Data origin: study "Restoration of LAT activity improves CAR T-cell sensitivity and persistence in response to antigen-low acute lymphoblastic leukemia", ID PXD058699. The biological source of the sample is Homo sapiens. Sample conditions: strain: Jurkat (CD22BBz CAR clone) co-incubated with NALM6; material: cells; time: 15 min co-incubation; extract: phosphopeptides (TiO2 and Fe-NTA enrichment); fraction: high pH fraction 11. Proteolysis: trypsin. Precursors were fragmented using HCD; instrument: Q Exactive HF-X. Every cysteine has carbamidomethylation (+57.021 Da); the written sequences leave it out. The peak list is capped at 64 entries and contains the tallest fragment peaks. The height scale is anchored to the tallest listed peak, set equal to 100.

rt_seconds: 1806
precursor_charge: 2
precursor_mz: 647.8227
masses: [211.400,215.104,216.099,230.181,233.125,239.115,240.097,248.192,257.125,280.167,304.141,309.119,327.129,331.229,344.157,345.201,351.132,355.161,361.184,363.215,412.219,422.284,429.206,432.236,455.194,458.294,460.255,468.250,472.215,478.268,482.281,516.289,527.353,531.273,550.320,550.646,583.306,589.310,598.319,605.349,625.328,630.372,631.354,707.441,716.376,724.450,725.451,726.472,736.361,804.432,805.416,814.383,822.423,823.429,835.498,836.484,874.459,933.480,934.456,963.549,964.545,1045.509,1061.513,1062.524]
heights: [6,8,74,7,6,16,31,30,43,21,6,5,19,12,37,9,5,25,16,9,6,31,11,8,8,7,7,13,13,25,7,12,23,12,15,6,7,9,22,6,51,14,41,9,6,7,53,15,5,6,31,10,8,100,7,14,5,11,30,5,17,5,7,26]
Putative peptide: SQQQPTPVT(ph)PK(+4) - very high
Modified residues: phosphorylation on T9 and a SILAC label on K11 | Theoretical neutral mass: 1293.6268 Da | Precursor error: +3.1 ppm | Explained intensity: 54% | Bond coverage: 6 of 10 | Protein: Histone acetyltransferase KAT7 (KAT7, O95251) | Location: 80-90 | Organism: Homo sapiens | Measured neutral mass: 1293.631 Da | Order not fixed by the main ion series: S1-Q2, P5-T6, P7-V8, P10-K11
Marked peaks:
216.099,b2
230.181,y2-18
248.192,y2
257.125,QQ internal
327.129,b3-17
331.229,y3-98
344.157,b3
412.219,y7^2+
429.206,y3
455.194,b4-17
472.215,b4
527.353,y5-98
531.273,y9-18^2+
625.328,y5
725.451,y7-98
805.416,y7-18
823.429,y7
933.480,y8-18
934.456,y8-17
1062.524,y9-17